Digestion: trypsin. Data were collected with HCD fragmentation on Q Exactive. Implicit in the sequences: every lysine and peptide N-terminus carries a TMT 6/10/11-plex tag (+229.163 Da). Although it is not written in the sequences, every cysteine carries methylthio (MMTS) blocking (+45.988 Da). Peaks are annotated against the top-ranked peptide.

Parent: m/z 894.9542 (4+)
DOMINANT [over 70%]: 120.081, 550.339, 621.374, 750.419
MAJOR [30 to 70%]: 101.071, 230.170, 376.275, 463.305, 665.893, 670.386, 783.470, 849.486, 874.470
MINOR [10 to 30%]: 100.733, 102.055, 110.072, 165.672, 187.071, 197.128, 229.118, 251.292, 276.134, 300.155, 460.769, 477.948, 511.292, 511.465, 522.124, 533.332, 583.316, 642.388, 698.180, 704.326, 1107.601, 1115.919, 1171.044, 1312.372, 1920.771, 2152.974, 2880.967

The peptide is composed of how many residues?
29 amino acid residues.

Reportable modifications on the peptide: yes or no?
No, nothing to report.

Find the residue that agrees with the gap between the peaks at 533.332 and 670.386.
That is a gap of 137.054, so it matches histidine (H) (residue mass 137.059).

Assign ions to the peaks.
101.071 [Imm-Q]; 102.055 [Imm-E]; 110.072 [Imm-H]; 120.081 [Imm-F]; 187.071 [internal-EG]; 197.128 [internal-PV]; 229.118 [internal-VE]; 230.170 [intact tag]; 276.134 [internal-FQ]; 300.155 [internal-GEL]; 376.275 [y1]; 460.769 [b6 2+]; 463.305 [y2]; 477.948 [b11 3+]; 511.292 [b7 2+]; 533.332 [b3]; 550.339 [y3]; 583.316 [b14 3+]; 621.374 [y4]; 642.388 [a4]; 665.893 [b10 2+]; 670.386 [b4]; 750.419 [y5]; 783.470 [b5]; 849.486 [y6]; 874.470 [b14 2+]

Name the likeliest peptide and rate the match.
GFVHIHTPVITSNDCEGAGELFQVEASSK
Match probability: 0.99

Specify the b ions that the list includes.
b3, b4, b5, b6, b7, b10, b11 and b14.

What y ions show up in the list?
y1, y2, y3, y4, y5 and y6.

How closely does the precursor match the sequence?
We calculate m/z 894.9521, so the error is +2.3 ppm.